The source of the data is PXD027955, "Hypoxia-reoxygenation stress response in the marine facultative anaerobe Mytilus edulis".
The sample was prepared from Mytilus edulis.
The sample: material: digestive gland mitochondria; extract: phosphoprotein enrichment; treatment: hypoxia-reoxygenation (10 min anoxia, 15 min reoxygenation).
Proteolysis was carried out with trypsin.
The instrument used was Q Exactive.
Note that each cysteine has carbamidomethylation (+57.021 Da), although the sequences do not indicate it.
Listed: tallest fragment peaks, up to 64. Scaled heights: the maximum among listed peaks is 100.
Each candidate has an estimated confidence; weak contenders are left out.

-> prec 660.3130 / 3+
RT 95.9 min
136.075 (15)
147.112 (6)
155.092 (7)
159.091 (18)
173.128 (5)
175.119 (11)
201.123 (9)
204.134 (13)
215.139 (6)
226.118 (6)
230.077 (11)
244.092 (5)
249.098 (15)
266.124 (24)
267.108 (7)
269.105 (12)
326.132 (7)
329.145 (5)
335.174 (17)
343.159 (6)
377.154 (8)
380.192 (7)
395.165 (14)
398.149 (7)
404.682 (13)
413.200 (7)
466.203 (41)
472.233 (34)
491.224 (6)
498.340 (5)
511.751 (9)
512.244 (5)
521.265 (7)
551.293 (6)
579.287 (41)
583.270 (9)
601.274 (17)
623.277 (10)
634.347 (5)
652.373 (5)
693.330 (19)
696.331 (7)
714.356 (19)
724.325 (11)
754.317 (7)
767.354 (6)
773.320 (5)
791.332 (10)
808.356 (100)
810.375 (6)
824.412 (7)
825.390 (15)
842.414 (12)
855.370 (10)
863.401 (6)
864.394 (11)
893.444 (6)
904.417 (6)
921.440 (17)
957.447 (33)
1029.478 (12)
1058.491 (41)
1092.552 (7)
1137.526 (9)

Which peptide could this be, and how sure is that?
HQEALNDLTDQLEHMGK
Estimated confidence: 0.99

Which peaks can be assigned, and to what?
y1 +K at 147.112, y2 +G at 204.134, y3 +M at 335.174, y4 +H at 472.233, y5 +E at 601.274, y6 +L at 714.356, y7 +Q at 842.414, y8 +D at 957.447, y9 +T at 1058.491, b2 +HQ at 266.124, b3 +E at 395.165, b4 +A at 466.203, b5 +L at 579.287, b6 +N at 693.330, b7 +D at 808.356, b7++ at 404.682, b8 +L at 921.440, b9++ +T at 511.751, b10 +D at 1137.526, y5-H2O at 583.270, y7-H2O at 824.412, y7-NH3 at 825.390, y7-NH3++ at 413.200, b2-NH3 at 249.098, b3-H2O at 377.154, b7-NH3 at 791.332, b8-NH3 at 904.417, a5 at 551.293, a8 at 893.444, int(LT) at 215.139, int(ND) at 230.077, int(DQ) at 244.092, int(EH) at 267.108, int(HM) at 269.105, int(QEA) at 329.145, int(LND) at 343.159, int(LEH) at 380.192, int(EHM) at 398.149

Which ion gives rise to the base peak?
At m/z 808.356: b7, corresponding to the first 7 residues (HQEALND), charge 1+.

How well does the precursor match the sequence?
Since the calculated m/z is 660.3144, the error works out to -2.2 ppm.

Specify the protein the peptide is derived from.
Paramyosin (MEDL_24660, A0A8S3RM96), residues 122 to 138.